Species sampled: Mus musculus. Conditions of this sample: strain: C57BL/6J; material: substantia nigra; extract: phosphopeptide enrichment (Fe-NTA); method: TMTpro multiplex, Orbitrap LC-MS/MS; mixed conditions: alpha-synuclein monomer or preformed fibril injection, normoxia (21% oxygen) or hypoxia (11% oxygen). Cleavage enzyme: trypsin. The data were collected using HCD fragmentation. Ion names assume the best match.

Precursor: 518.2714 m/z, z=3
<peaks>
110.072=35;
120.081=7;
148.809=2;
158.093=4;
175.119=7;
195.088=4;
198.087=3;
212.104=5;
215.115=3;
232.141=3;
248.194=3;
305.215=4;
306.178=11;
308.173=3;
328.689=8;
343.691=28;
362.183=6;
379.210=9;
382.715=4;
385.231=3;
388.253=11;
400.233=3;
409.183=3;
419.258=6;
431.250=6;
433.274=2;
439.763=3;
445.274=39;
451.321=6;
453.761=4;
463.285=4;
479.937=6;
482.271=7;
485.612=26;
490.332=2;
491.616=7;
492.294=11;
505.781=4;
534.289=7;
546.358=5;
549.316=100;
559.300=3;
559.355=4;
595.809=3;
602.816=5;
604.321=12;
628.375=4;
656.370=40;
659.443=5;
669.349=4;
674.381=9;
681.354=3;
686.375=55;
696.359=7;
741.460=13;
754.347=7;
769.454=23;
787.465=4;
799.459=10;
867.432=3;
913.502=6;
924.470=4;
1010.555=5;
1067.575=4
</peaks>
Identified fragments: 549.316 -> y5, 686.375 -> y6, 656.370 -> b4-H3PO4, 445.274 -> b2-H3PO4, 110.072 -> immonium H, 343.691 -> y6(2+), 485.612 -> prec-H3PO4(3+), 769.454 -> b5-H3PO4, 492.294 -> y4, 799.459 -> y7, 379.210 -> y3, 120.081 -> immonium F, 175.119 -> y1, 754.347 -> b4, 482.271 -> b7-H3PO4(2+), 534.289 -> y10(2+), 913.502 -> y8, 362.183 -> y3-NH3, 1010.555 -> y9, 212.104 -> int PN, 505.781 -> y9(2+), 453.761 -> b6-H3PO4(2+), 158.093 -> y1-NH3, 1067.575 -> y10, 305.215 -> intact tag, 195.088 -> int HG, 669.349 -> y6-NH3, 215.115 -> y2-NH3, 232.141 -> y2, 308.173 -> int LHG, 400.233 -> y7(2+), 867.432 -> b5
Matches:
1) [+304.2071]-T[+79.9663]GPNLHGLFGR (0.99)
PTMs: a TMTpro tag on the N-terminus and phosphorylation on T1; Theoretical neutral mass: 1551.7884 Da; Share of listed intensity explained: 74%; Bonds covered: 10 of 10